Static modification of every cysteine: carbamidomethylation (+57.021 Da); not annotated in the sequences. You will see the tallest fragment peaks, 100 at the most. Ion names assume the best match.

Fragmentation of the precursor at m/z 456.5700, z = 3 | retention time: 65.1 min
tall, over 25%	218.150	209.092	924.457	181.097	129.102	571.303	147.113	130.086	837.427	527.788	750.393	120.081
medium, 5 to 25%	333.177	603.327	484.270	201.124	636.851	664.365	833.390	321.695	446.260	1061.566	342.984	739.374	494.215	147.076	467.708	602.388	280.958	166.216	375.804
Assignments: y1 147.113 | y2 218.150 | y3 333.177 | y4 446.260 | y6 664.365 | y8^2 484.270 | y9^2 527.788 | y10^2 571.303 | y1-18 129.102 | y1-17 130.086 | y2-17 201.124 | b2-18 209.092 | b7-18 833.390 | Imm-F 120.081
Best hit: EPSSFRFAIDAK, probability 0.99
Molecular formula: C62H94N16O19; Calculated mass: 1366.6881 Da; Precursor error: +0.0 ppm; Backbone bonds with an ion: 8 of 11; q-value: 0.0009; Protein: Biorientation of chromosomes in cell division protein 1-like 1 isoform X1 (LOC113494958, A0A7E5VM79); Protein positions: 334-345; Species: Trichoplusia ni; Precursor neutral mass: 1366.688 Da

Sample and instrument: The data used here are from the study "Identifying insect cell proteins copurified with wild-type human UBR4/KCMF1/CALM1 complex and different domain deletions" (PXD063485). Organism(s): Trichoplusia ni. The sample: strain: High Five cells; material: purified recombinant human UBR4/KCMF1/CALM1 complex with copurified insect proteins; extract: HisTrap affinity and size-exclusion purification. The sample was digested using trypsin. Peptides were fragmented with HCD and the spectra were recorded on Orbitrap Exploris 480.